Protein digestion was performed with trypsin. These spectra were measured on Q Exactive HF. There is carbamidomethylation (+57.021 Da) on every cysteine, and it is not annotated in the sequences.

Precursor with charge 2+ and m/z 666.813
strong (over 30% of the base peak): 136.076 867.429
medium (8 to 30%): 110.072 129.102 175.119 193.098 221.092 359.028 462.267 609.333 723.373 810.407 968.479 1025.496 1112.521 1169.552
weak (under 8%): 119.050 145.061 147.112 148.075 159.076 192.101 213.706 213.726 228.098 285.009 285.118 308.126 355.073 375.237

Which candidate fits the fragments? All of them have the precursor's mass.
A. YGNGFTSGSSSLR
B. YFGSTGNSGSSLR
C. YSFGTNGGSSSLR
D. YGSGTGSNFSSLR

D fits best. b and y ion matches: 6 for A, 4 for B, 4 for C and 13 for D.

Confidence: 99%
Peak labels: 136.076: Y immonium, 145.061: int. GS, 159.076: int. GT, 175.119: y1, 193.098: a2, 221.092: b2, 308.126: b3, 375.237: y3, 462.267: y4, 609.333: y5, 723.373: y6, 810.407: y7, 867.429: y8, 968.479: y9, 1025.496: y10, 1112.521: y11, 1169.552: y12